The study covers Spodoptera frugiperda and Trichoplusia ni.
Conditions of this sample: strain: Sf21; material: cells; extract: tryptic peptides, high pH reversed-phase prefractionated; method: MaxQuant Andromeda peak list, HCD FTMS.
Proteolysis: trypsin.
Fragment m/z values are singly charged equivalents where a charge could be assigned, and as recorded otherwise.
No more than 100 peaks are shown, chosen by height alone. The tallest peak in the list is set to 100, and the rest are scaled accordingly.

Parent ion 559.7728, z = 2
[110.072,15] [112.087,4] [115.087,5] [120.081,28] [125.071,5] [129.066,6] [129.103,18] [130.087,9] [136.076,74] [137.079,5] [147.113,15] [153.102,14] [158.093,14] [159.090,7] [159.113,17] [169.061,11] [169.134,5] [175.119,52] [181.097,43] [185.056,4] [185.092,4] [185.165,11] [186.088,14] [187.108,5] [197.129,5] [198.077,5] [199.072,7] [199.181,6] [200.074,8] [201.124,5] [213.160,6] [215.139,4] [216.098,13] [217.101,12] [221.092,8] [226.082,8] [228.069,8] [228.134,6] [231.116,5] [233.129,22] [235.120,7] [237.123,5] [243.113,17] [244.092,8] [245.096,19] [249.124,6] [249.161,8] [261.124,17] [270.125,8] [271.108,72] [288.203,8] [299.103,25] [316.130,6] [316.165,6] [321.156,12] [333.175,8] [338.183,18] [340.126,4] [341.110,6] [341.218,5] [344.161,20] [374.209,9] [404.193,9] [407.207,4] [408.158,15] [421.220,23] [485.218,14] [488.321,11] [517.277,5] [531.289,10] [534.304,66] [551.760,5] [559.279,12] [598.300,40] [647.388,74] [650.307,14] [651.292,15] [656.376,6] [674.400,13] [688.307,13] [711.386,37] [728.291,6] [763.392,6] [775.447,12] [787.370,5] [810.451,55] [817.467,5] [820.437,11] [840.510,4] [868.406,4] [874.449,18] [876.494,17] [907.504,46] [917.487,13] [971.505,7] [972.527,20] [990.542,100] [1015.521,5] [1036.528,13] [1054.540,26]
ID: M(ox)PYLLM(ox)YR
Chance of being right: 99%
Close rivals: none in contention
Chemical formula: C51H79N11O13S2
Theoretical neutral mass: 1117.5300 Da
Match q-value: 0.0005
Stretches of unproven order: none
Matched peaks:
imm(R-NH3): 112.09
imm(Y): 136.08
imm(Y) isotope: 137.08
y(1)-NH3: 158.09
y(1): 175.12
b(2)-CH4SO: 181.10
b(2): 245.10
y(2)-NH3: 321.16
y(2): 338.18
b(3)-CH4SO: 344.16
int. PYL: 374.21
b(3): 408.16
y(3)-CH4SO: 421.22
y(3): 485.22
y(4)-CH4SO: 534.30
y(4): 598.30
y(5)-CH4SO: 647.39
y(5): 711.39
y(6)-CH4SO: 810.45
y(6): 874.45
y(7)-CH4SO: 907.50
y(7): 971.51